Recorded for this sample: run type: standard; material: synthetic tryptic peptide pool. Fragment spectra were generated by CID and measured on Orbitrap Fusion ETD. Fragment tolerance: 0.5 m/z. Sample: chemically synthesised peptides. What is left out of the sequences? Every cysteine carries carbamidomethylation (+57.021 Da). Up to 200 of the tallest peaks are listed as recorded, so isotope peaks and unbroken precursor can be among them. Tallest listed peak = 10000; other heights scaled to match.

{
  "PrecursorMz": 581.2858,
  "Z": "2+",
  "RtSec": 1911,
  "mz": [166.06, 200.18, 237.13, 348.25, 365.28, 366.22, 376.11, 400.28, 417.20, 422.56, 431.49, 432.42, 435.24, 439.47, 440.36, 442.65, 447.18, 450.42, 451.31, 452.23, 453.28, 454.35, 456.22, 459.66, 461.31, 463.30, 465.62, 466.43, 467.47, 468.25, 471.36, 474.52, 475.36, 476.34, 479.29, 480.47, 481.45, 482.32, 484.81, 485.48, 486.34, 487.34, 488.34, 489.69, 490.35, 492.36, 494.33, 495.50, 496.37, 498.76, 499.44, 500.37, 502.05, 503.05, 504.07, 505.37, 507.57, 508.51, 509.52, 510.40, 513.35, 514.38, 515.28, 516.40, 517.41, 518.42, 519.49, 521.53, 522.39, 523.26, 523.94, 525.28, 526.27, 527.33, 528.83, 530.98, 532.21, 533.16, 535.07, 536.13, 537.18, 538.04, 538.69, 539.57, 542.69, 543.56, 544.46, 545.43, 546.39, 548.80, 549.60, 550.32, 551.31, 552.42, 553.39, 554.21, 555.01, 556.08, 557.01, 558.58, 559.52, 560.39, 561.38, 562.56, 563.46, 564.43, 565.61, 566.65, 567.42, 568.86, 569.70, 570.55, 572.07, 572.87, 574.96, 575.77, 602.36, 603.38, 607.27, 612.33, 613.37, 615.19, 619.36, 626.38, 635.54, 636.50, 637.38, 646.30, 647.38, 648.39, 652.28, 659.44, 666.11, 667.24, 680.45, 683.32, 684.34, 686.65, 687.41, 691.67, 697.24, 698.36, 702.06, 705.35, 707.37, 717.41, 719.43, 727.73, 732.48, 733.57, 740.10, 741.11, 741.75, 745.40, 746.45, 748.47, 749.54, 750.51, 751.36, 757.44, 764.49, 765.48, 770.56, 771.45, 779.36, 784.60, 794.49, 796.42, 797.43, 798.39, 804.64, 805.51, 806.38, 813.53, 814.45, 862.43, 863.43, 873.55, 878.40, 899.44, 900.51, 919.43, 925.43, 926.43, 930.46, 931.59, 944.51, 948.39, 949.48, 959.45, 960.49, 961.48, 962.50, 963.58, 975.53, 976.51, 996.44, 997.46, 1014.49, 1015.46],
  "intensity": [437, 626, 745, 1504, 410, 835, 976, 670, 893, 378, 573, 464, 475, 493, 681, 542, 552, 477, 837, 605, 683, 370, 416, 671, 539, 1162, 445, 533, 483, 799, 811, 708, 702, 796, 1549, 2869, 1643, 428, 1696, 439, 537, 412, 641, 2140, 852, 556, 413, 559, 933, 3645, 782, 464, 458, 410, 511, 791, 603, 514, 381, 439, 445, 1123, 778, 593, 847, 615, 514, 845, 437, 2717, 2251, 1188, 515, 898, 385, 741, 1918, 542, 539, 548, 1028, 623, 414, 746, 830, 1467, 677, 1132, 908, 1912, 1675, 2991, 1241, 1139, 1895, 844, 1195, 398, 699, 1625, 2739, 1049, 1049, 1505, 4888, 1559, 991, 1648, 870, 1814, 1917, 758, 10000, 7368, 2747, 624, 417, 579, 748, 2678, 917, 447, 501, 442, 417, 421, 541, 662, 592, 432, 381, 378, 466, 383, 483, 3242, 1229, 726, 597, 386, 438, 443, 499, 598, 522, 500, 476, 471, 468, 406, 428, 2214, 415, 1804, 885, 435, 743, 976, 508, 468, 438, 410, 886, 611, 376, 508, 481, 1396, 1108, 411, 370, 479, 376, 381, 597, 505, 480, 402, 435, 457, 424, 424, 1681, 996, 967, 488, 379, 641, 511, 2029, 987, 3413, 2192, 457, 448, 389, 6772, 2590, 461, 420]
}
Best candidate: TTYLASCKAF - almost certain, 99%
PTMs: only the fixed ones; Precursor mass error: +3.0 ppm; Share of listed intensity explained: 27%; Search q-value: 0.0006; Precursor neutral mass: 1160.557 Da
Fragment annotation: 166.06 y1 | 237.13 y2 | 348.25 b3-H2O or y3-NH3 | 365.28 y3 | 366.22 b3 | 451.31 a4 | 479.29 b4 | 480.47 y8²⁺ | 498.76 b9²⁺ | 525.28 y4 | 526.27 y4 M+1 | 550.32 b5 | 551.31 b5 M+1 | 572.07 prec-H2O²⁺ | 612.33 y5 | 613.37 y5 M+1 | 619.36 b6-H2O | 637.38 b6 | 683.32 y6 | 684.34 y6 M+1 | 796.42 y7 | 925.43 b8 | 926.43 b8 M+1 | 959.45 y8 | 960.49 y8 M+1 | 996.44 b9 | 997.46 b9 M+1